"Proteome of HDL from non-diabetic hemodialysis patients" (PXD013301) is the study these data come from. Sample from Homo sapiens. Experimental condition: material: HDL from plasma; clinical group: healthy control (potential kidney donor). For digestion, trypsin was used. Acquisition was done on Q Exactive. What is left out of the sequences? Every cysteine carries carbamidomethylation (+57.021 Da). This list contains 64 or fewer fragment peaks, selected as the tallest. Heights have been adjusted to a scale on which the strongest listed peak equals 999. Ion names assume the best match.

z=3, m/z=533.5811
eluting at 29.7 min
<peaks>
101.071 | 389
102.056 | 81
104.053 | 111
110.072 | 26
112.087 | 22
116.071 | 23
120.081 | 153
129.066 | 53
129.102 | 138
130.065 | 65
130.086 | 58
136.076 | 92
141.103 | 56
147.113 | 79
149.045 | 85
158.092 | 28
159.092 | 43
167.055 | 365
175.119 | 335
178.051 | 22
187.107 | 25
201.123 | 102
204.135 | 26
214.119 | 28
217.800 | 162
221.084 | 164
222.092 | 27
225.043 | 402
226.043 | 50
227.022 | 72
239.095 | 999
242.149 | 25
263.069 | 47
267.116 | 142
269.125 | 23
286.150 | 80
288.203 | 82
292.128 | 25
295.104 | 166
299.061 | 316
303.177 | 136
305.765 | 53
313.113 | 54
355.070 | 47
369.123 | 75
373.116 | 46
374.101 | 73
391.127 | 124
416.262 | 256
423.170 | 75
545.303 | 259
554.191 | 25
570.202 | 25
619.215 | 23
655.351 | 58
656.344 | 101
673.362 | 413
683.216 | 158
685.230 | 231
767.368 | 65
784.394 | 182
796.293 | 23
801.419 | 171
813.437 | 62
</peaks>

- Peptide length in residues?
  A total of 12 residues.

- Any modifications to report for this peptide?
  Yes, the peptide has oxidation on M4.

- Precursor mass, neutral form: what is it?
  Neutral mass = 3 × (m/z − 1.00728) = 1597.721 Da.

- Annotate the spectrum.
  175.119 (y1) | 303.177 (y2) | 416.262 (y3) | 545.303 (y4) | 673.362 (y5) | 801.419 (y6) | 423.170 (b3) | 570.202 (b4) | 685.230 (b5) | 158.092 (y1-NH3) | 286.150 (y2-NH3) | 655.351 (y5-H2O) | 784.394 (y6-NH3) | 267.116 (a2) | 391.127 (int. QM(+15.99)D) | 554.191 (int. YQM(+15.99)D) | 101.071 (Imm-Q) | 102.056 (Imm-E) | 104.053 (Imm-M) | 112.087 (Imm-R-NH3) | 136.076 (Imm-Y)

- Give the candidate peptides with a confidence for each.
  MYQM(+15.99)DIQQELQR
Probability correct: 99%
Close rivals: none in contention

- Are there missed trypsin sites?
  Missed cleavages: none.

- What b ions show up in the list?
  b3, b4 and b5.

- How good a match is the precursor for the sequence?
  The calculated m/z is 533.5816, so the error is -0.9 ppm.